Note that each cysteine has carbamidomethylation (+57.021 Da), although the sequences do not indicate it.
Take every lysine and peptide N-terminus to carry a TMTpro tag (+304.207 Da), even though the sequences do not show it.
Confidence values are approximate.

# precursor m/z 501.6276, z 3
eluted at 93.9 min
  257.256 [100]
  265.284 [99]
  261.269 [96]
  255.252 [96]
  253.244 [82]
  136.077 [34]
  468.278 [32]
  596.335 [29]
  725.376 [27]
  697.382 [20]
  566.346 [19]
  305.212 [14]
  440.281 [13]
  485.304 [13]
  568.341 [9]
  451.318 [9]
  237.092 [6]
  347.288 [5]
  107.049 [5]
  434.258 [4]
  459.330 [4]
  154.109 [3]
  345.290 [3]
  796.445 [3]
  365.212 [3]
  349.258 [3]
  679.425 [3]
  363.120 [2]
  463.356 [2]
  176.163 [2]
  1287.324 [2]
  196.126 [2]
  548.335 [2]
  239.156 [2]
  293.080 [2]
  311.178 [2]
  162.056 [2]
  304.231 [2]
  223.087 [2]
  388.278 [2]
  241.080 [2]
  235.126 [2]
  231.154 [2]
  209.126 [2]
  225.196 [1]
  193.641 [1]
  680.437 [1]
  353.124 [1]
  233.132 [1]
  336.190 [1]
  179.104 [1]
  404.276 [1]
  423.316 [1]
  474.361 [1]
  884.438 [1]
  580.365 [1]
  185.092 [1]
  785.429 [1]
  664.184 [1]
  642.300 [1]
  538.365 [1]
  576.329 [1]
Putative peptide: YQEVLDK
Estimated confidence: 0.95
Close rivals: none in contention
Molecular formula: C56[13C]14H113N11[15N]4O20
Mass error: -1.8 ppm
Share of listed intensity explained: 27%
Bond coverage: 6 of 6
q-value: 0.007
Protein: RING finger protein 214 (Rnf214, G3IAK3)
Protein positions: 240-246
Taxon: Cricetulus griseus
Neutral mass: 1501.861 Da
Order not shown by the fragments: none
Annotated peaks:
* 136.077 = imm(Y)
* 305.212 = tag ion
* 440.281 = a1
* 451.318 = y1
* 468.278 = b1
* 548.335 = y2-18
* 566.346 = y2
* 568.341 = a2
* 596.335 = b2
* 679.425 = y3
* 697.382 = a3
* 725.376 = b3

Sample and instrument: Origin (species): Cricetulus griseus. Recorded for this sample: run type: fraction series; strain: CHO-K1 GS; material: cells; extract: tryptic peptides, high pH reversed-phase fraction; fraction: fraction 2. Enzyme: trypsin. What were the spectra measured on? timsTOF Pro.